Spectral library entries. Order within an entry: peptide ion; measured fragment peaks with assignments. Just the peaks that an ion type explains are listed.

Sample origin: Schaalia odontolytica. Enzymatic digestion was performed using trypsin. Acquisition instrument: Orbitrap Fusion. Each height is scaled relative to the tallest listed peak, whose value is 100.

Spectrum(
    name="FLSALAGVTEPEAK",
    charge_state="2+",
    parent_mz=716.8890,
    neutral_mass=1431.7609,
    x=[901.461, 830.424, 1172.616, 444.244, 1014.544, 233.165, 674.334, 120.081, 1085.581, 261.159, 401.218, 773.401, 272.159, 330.181, 419.229, 218.149, 348.191, 573.286, 555.280, 254.150, 504.319, 343.199, 532.313, 426.233, 585.336, 298.139, 1154.605, 391.234, 185.128, 385.244, 201.123, 157.133, 227.102, 603.347],
    intensity=[100, 95, 74, 56, 42, 29, 28, 17, 17, 15, 12, 12, 10, 8, 8, 7, 6, 6, 5, 4, 4, 4, 4, 3, 3, 3, 2, 2, 2, 2, 2, 2, 2, 2],
    label=["y9", "y8", "y12", "y4", "y10", "a2", "y6", "F immonium", "y11", "b2", "b4-H2O", "y7", "internal-LSA", "b3-H2O", "b4", "y2", "b3", "y5", "y5-H2O", "internal-LSA-H2O", "a5", "internal-SALA", "b5", "y4-H2O", "b6-H2O", "internal-PEA", "y12-H2O", "a4", "internal-AL", "internal-LSAL", "y2-NH3", "internal-AL-CO", "internal-EP", "b6"]
)
Estimated confidence: confident

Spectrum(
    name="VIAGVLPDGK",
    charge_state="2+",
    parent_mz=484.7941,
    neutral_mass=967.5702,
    x=[756.425, 416.213, 185.165, 685.387, 213.160, 529.298, 204.134, 398.202, 228.133, 341.217, 157.134, 313.222, 185.130, 628.364, 129.102, 511.287, 319.161, 284.197, 270.108, 738.416, 147.112, 326.172],
    intensity=[100, 68, 54, 25, 19, 18, 9, 8, 7, 5, 3, 3, 3, 3, 3, 2, 2, 2, 1, 1, 1, 1],
    label=["y8", "y4", "a2", "y7", "b2", "y5", "y2", "y4-H2O", "internal-AGV", "b4", "internal-IA-CO", "a4", "internal-IA", "y6", "y1-H2O", "y5-H2O", "y3", "b3", "internal-PDG", "y8-H2O", "y1", "internal-LPD"]
)
Estimated confidence: confident

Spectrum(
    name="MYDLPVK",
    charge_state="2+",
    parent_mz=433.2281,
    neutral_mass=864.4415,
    x=[343.233, 734.407, 267.115, 456.317, 571.344, 147.112, 129.102, 197.128, 169.133, 136.075, 410.141, 130.086, 326.172, 279.097, 246.180, 489.234, 201.122, 392.179, 325.223, 229.117, 211.142, 295.109, 310.212],
    intensity=[100, 83, 47, 47, 44, 21, 20, 15, 15, 15, 9, 8, 8, 7, 7, 5, 4, 4, 4, 3, 3, 3, 3],
    label=["y3", "y6", "a2", "y4", "y5", "y1", "y1-H2O", "internal-PV", "internal-PV-CO", "Y immonium", "b3", "y1-NH3", "internal-DLP", "internal-YD", "y2", "internal-YDLP", "internal-DL-CO", "internal-YDL", "y3-H2O", "internal-DL", "internal-LP", "b2", "internal-LPV"]
)
Estimated confidence: confident

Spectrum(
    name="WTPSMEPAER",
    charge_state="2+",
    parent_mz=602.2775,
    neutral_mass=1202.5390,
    x=[916.419, 819.366, 472.251, 732.334, 260.139, 288.134, 898.401, 445.174, 185.092, 159.091, 175.119, 157.097, 829.351, 358.143, 801.356],
    intensity=[100, 24, 14, 13, 4, 3, 3, 3, 3, 2, 2, 2, 2, 1, 1],
    label=["y8", "y7", "y4", "y6", "a2", "b2", "y8-H2O", "internal-PSME", "internal-PS", "W immonium", "y1", "internal-PS-CO", "b7", "internal-MEP", "y7-H2O"]
)
Estimated confidence: confident

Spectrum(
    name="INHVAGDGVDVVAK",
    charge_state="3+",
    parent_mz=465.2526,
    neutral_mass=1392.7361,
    x=[531.313, 764.367, 365.193, 218.150, 317.218, 687.405, 416.286, 314.171, 215.103, 129.102, 147.113, 535.298, 707.346, 187.108, 736.373, 630.382, 252.109, 351.176, 859.450, 592.319, 978.463, 930.489, 747.345, 422.214, 507.305, 1029.554, 385.206, 802.430, 200.139, 237.134, 960.454, 835.441, 348.165, 371.192, 447.235, 130.086, 347.182, 272.124, 863.437, 746.360, 209.140, 912.480, 173.056],
    intensity=[100, 58, 36, 32, 28, 22, 19, 19, 16, 15, 13, 12, 12, 12, 11, 11, 11, 10, 10, 10, 10, 9, 8, 7, 6, 5, 5, 5, 5, 5, 5, 4, 4, 4, 4, 4, 3, 3, 3, 3, 3, 3, 3],
    label=["y5", "b8", "b3", "y2", "y3", "y7", "y4", "internal-VDV", "internal-VD", "y1-H2O", "y1", "b5", "b7", "internal-VD-CO", "a8", "y6", "internal-NH", "internal-NHV", "y9", "b6", "b10", "y10", "b8-NH3", "internal-NHVA", "a5", "y11", "internal-DVVA", "y8", "a2", "internal-HV", "b10-H2O", "a9", "b3-NH3", "internal-GVDV", "b4-NH3", "y1-NH3", "b3-H2O", "internal-DGV", "b9", "b8-H2O", "internal-HV-CO", "y10-H2O", "internal-GD"]
)
Estimated confidence: confident